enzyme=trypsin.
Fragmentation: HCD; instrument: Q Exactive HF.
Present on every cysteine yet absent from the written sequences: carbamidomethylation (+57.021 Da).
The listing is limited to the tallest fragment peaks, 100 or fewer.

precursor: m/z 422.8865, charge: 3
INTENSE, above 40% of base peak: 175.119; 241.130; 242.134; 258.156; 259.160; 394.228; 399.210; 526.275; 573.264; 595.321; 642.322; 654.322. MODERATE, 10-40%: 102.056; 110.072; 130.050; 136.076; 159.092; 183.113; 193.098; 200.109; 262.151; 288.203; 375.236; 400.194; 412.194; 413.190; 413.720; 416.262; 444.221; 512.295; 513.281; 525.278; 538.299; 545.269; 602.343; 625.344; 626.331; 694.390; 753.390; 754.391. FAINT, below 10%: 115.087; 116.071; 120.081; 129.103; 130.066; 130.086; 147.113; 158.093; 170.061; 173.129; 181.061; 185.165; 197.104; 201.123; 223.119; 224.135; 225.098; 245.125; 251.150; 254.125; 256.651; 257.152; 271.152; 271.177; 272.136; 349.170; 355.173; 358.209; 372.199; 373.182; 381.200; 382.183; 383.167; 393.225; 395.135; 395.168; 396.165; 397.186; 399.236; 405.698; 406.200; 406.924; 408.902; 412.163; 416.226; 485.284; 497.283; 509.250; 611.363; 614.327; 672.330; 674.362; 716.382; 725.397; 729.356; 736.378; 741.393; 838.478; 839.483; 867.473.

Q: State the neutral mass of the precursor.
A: Neutral mass = 3 × (m/z − 1.00728) = 1265.638 Da.

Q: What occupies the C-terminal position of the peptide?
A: Arginine, R.

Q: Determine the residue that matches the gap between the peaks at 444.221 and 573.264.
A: The difference is 129.043, which corresponds to glutamate (E), residue mass 129.043.

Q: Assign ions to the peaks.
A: {"y1 +R": 175.119, "y2 +L": 288.203, "y3 +S": 375.236, "y4 +Y": 538.299, "y5 +G": 595.321, "y6 +V": 694.390, "b2 +RD": 272.136, "b3 +T": 373.182, "b4 +A": 444.221, "b5 +E": 573.264, "b6 +V": 672.330, "b7 +G": 729.356, "y1-NH3": 158.093, "y2-NH3": 271.177, "y3-NH3": 358.209, "b2-H2O": 254.125, "b3-H2O": 355.173, "b6-H2O": 654.322, "a4": 416.226, "a5": 545.269, "immonium E": 102.056, "immonium Y": 136.076}

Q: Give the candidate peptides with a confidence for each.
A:
- RDTAEVGYSLR (confidence 99%)

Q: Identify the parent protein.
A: Peptidyl-prolyl cis-trans isomerase CYP28, chloroplastic (CYP28, O65220, Arabidopsis thaliana), residues 130 to 140; number of other genes with the same peptide: 3.

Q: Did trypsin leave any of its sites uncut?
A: 1 found, after R1.

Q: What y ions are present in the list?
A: y1, y2, y3, y4, y5 and y6.

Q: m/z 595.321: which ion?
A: The signal at m/z 595.321 is annotated y5: the last 5 residues (GYSLR), charge 1+.